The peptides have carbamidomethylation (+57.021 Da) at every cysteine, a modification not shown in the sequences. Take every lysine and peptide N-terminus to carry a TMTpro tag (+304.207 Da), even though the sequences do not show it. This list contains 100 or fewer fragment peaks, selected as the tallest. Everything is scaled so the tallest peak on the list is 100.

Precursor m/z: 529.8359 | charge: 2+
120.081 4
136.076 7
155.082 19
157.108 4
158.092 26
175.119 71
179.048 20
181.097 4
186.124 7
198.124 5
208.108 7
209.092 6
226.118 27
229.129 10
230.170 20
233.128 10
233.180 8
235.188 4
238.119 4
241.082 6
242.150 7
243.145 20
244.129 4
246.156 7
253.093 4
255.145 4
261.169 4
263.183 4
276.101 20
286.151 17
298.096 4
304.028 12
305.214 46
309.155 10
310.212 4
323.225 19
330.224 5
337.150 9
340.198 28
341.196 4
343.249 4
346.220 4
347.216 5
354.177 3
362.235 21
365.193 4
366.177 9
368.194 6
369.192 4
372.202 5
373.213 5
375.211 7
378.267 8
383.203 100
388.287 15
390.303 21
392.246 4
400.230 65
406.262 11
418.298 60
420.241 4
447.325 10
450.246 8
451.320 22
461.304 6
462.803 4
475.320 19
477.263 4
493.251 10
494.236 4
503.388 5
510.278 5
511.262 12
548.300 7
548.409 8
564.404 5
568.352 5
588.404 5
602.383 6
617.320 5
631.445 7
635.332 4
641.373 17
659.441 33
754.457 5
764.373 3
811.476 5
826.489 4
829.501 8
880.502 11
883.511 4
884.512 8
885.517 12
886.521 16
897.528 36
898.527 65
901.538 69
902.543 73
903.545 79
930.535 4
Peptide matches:
- LLQPGAR - 70%
Neutral mass: 1057.657 Da
Annotation:
y1 175.119
y2 246.156
y4 400.230
y6 641.373
b1 418.298
b3 659.441
y1-H2O 157.108
y1-NH3 158.092
y2-NH3 229.129
y3-NH3 286.151
y4-NH3 383.203
y5-NH3 511.262
a1 390.303
a2 503.388
a3 631.445
internal-PGA 226.118
internal-QPGA 354.177
tag ion 305.214

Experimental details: Sampled organism(s): Rattus norvegicus. Recorded for this sample: strain: Wistar (RjHan:WI), male; material: liver; fraction: 2. Proteins were proteolysed with trypsin. Run on Q Exactive HF, fragmented with HCD.